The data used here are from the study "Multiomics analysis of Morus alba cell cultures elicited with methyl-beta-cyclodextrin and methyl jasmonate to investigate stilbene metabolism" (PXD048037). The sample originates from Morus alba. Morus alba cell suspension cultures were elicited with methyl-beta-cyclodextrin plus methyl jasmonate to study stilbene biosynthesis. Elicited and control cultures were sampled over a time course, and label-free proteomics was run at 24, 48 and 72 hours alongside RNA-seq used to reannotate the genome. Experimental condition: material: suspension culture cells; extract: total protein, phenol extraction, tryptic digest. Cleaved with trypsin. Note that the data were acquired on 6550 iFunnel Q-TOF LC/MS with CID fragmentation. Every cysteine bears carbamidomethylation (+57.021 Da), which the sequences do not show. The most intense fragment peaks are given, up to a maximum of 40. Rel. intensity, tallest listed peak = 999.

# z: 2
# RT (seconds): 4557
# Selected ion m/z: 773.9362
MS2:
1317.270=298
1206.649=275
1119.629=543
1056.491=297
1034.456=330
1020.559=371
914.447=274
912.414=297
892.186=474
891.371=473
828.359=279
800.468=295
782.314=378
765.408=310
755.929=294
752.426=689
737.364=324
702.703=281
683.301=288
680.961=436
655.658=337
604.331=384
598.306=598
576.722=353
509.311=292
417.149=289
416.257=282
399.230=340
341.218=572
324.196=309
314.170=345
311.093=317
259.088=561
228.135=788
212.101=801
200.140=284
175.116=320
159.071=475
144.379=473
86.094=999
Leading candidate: NLLSVGYK(+43.01)NVIGAR
Match confidence: fairly confident, 85%
Also possible: -
PTMs: carbamylation on K8; Calculated monoisotopic mass: 1545.8627 Da; Precursor error: -3.2 ppm; Matched intensity: 35%; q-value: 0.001; Precursor neutral mass: 1545.858 Da; Stretches of unproven order: N1-L2, G6-Y7, K8-V10, I11-A13
Peak annotations: 86.094 immonium L/I | 175.116 y1+ | 200.140 a2+ | 228.135 b2+ | 324.196 b3-NH3+ | 341.218 b3+ | 399.230 y4-NH3+ | 416.257 y4+ | 509.311 b5-H2O+ | 800.468 y7+ | 1020.559 y9+ | 1119.629 y10+ | 1206.649 y11+